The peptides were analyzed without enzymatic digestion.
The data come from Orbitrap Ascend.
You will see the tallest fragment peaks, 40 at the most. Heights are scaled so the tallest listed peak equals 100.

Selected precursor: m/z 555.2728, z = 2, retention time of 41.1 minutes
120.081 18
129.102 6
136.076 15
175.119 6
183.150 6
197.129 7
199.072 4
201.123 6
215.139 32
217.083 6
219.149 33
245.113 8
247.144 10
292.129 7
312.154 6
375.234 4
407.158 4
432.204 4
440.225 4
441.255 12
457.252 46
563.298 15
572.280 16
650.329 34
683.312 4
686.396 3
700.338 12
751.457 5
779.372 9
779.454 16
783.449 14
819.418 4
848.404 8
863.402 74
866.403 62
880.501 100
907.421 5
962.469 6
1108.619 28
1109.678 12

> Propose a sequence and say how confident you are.
FVYQDPQGR
P(correct): 99%
Also possible: -

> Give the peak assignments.
y1 (175.119) | y4 (457.252) | y5 (572.280) | y6 (700.338) | y7 (863.402) | y7^2 (432.204) | y8 (962.469) | b2 (247.144) | y4-NH3 (440.225) | y6-NH3 (683.312) | a2 (219.149) | int YQD (407.158) | F immonium (120.081) | Y immonium (136.076)

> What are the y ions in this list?
y1, y4, y5, y6, y7 and y8.

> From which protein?
DNA damage-binding protein 1 (DDB1, Q16531), residues 180 to 188.